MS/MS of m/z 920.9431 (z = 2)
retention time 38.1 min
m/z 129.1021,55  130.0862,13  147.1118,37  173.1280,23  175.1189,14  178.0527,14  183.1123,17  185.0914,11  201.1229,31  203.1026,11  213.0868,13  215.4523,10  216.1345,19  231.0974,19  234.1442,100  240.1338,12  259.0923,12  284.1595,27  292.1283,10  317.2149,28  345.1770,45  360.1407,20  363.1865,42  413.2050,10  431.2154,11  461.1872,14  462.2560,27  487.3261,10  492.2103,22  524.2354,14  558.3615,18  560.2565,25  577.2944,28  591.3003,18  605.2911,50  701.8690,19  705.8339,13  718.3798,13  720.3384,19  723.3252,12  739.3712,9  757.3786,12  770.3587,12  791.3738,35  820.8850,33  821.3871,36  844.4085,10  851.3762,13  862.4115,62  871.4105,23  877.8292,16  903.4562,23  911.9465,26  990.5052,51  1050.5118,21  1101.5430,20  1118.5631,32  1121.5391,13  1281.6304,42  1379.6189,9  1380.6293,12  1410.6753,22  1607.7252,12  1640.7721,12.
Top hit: VTTEEYQKAAEEVESK
ID confidence: confident
Modifications: none | Chemical formula: C78H125N19O32 | Precursor error: -1.2 ppm | Matched intensity: 79% | Bonds covered: 15 of 15 | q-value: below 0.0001 | Precursor neutral mass: 1839.872 Da | Residues whose order the peaks leave open: none
Fragment assignments:
ion	m/z
y1-18	129.1021
y1-17	130.0862
y1	147.1118
a2	173.1280
b2-18	183.1123
int(TT-18)	185.0914
b2	201.1229
int(TT)	203.1026
int(TE-18)	213.0868
y2-18	216.1345
int(TE)	231.0974
y2	234.1442
int(EE)	259.0923
b3-18	284.1595
int(YQ)	292.1283
y3-18	345.1770
int(TEE)	360.1407
y3	363.1865
b4-18	413.2050
b4	431.2154
int(TTEE)	461.1872
y4	462.2560
b5	560.2565
y5	591.3003
y12^2+	705.8339
y6	720.3384
b6	723.3252
y13^2+	770.3587
y7	791.3738
y14^2+	820.8850
y14^2+ iso1	821.3871
y8-18	844.4085
b7	851.3762
y8	862.4115
y15^2+	871.4105
prec-18^2+	911.9465
y9	990.5052
b9	1050.5118
y10-17	1101.5430
y10	1118.5631
b10	1121.5391
y11	1281.6304
b12	1379.6189
b12 iso1	1380.6293
y12	1410.6753
b14	1607.7252
y14	1640.7721

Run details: The sample was obtained from Rattus norvegicus. Experimental condition: material: cardiac mitochondria; treatment: ex vivo ischemia-reperfusion; medium: hyperglycemic Krebs-Henseleit buffer. enzyme=trypsin. These spectra were measured on Q Exactive HF.